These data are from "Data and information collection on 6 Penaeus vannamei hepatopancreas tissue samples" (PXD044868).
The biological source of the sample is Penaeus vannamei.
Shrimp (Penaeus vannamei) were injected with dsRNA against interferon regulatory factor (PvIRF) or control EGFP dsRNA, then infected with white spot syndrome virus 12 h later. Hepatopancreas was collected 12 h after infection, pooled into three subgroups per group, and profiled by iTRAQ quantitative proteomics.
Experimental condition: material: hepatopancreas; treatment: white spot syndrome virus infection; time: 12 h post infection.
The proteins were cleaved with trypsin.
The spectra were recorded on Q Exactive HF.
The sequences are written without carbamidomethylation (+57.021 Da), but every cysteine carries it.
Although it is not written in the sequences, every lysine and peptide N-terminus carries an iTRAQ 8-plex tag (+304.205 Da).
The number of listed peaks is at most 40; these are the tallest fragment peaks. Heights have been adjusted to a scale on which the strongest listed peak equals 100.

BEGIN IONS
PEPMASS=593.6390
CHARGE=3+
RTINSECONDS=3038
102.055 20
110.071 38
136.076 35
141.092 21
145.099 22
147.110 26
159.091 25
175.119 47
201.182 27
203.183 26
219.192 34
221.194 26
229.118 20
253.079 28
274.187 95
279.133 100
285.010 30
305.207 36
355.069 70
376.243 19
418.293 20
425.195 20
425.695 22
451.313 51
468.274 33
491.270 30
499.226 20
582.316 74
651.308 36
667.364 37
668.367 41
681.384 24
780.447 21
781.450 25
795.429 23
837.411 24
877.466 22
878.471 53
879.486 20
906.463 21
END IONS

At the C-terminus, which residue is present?
Arginine (R)

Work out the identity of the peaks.
175.119: y_1 +R, 274.187: y_2 +V, 651.308: y_5 +FDD, 837.411: y_7 +SV, 468.274: b_1 +Y, 582.316: b_2 +N, 681.384: b_3 +V, 795.429: b_4 +N, 136.076: immonium Y

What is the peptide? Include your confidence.
YNVNFSVFDDVR
Probability: 99%

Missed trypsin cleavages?
The peptide contains none.